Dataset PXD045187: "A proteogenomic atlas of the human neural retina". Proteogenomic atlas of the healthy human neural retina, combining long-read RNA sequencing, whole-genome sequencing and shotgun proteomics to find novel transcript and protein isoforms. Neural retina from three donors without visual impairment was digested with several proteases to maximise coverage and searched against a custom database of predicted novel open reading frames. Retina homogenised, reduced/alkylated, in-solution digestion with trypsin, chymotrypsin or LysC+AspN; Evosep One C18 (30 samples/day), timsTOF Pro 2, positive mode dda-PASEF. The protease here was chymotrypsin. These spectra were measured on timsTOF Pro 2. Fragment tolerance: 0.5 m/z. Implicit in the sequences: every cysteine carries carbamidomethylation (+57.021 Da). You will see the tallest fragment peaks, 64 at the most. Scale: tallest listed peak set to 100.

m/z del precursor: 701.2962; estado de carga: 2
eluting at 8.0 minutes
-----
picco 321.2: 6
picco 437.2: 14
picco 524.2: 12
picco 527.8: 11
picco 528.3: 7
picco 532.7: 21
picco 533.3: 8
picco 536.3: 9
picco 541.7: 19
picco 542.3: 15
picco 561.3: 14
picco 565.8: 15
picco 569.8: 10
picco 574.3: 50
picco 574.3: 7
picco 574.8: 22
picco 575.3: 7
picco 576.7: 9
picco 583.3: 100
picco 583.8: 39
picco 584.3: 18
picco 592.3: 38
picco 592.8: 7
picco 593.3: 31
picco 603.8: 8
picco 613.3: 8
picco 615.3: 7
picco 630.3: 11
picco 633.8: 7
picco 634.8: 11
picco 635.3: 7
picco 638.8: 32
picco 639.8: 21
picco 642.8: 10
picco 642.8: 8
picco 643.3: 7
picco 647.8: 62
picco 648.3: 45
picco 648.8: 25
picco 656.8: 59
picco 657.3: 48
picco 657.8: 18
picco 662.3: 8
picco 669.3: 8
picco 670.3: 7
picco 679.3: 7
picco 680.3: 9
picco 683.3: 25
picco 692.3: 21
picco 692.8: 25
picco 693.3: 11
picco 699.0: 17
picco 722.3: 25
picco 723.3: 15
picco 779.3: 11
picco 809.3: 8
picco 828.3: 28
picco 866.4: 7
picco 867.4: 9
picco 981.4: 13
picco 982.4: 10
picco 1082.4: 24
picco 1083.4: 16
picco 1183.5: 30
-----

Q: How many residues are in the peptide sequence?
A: Residues: 15.

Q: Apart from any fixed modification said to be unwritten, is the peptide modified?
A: No modification to report.

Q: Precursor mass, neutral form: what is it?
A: It comes to 1400.578 Da, via (m/z − 1.00728) × 2.

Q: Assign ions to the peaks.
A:
437.2,b5
536.3,y5
592.3,b13^2+
656.8,b14^2+ or y14-18^2+
662.3,y7-18
680.3,y7
692.3,parent-18^2+
722.3,b8
723.3,b8 M+1
779.3,b9
809.3,y8
866.4,b10
981.4,b11
982.4,b11 M+1
1082.4,b12
1083.4,b12 M+1
1183.5,b13

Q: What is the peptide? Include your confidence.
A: ANGGHGVEGSDTTEA (0.99)